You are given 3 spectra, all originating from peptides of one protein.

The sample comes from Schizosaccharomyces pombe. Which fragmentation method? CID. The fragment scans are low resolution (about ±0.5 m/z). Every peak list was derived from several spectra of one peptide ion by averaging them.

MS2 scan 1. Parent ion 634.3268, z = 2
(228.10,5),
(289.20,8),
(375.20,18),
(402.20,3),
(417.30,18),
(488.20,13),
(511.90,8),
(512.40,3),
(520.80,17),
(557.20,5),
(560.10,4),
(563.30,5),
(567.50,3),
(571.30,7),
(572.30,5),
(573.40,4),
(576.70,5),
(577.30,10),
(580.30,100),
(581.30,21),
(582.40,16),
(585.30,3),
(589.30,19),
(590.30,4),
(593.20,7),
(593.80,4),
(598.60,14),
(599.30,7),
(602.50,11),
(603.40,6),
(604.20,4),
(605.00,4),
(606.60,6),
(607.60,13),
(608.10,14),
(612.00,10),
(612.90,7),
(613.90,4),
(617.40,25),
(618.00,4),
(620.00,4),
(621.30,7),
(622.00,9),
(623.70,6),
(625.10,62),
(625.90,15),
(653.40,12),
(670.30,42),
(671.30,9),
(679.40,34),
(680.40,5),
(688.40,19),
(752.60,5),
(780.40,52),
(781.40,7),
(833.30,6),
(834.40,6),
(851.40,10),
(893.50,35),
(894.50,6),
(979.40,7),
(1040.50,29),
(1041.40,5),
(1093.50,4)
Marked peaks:
- y2, 289.20
- y3, 417.30
- y4, 580.30
- y5, 679.40
- y6, 780.40
- y7, 893.50
- y8, 1040.50
- y8 2+, 520.80
- y9 2+, 577.30
- b2, 228.10
- b3, 375.20
- b4, 488.20
- b5, 589.30
- b6, 688.40
- b7, 851.40
- b8, 979.40
- b9, 1093.50
- y4-NH3, 563.30
- b5-H2O, 571.30
- b6-H2O, 670.30
- b7-NH3, 834.40
- p-H2O 2+, 625.10
- y4 M+1, 581.30
- b5 M+1, 590.30
- b6-H2O M+1, 671.30
- y5 M+1, 680.40
- y6 M+1, 781.40
- y7 M+1, 894.50
- y8 M+1, 1041.40
Sequence: NLM(+15.99)LTVYQNR 99%

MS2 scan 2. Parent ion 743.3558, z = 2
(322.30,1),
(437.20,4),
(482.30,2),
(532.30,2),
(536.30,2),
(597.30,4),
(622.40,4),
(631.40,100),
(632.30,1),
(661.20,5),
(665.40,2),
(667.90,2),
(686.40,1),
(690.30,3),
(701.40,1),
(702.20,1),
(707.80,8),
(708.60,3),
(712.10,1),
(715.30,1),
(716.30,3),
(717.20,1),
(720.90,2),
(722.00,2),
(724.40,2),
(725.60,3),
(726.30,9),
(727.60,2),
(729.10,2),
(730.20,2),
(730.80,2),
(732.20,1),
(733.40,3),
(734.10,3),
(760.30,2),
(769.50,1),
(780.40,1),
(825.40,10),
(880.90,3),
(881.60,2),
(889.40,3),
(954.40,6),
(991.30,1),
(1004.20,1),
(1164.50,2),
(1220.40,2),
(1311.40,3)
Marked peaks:
- y4, 597.30
- y5, 726.30
- y6, 825.40
- y7, 954.40
- y10 2+, 631.40
- b5, 532.30
- b6, 661.20
- b7, 760.30
- b8, 889.40
- y10-H2O 2+, 622.40
Sequence: Q(-17.03)IPPLEVEDC(+57.02)FR 99%

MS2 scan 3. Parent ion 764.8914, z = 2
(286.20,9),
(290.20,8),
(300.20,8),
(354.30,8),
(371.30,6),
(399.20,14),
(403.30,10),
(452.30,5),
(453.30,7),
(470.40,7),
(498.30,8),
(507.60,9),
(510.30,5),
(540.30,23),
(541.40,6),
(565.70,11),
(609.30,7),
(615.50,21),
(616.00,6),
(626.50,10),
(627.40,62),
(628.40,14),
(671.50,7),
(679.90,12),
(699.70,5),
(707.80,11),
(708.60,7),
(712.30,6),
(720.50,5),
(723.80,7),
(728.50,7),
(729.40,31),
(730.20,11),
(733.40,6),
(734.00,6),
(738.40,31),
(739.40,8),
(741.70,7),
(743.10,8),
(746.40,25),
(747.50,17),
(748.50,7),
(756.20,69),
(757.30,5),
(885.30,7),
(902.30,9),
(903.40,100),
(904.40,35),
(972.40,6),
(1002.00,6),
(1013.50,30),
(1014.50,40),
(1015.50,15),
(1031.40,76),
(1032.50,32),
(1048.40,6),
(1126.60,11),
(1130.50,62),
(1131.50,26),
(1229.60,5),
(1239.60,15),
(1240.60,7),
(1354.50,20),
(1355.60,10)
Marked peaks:
- y2, 290.20
- y3, 403.30
- y4, 540.30
- y5, 627.40
- y7, 903.40
- y7 2+, 452.30
- y8, 1031.40
- y9, 1130.50
- y9 2+, 565.70
- y10, 1229.60
- y10 2+, 615.50
- y11 2+, 679.90
- b3, 300.20
- b4, 399.20
- b5, 498.30
- b8, 902.30
- b10, 1126.60
- b11, 1239.60
- b12, 1354.50
- b9-NH3, 972.40
- a4, 371.30
- a5, 470.40
- y4 M+1, 541.40
- y5 M+1, 628.40
- y7 M+1, 904.40
- y8 M+1, 1032.50
- y9 M+1, 1131.50
- b11 M+1, 1240.60
- b12 M+1, 1355.60
Sequence: LGEVVQFESHIDR 99%

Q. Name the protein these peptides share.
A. Uncharacterized oxidoreductase C26H5.09c (SPAC26H5.09c, O13991).

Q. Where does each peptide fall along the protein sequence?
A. NLMLTVYQNR (119-128), LGEVVQFESHIDR (146-158), QIPPLEVEDCFR (208-219).

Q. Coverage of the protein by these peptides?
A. 9% of the protein: 35 of 369 residues.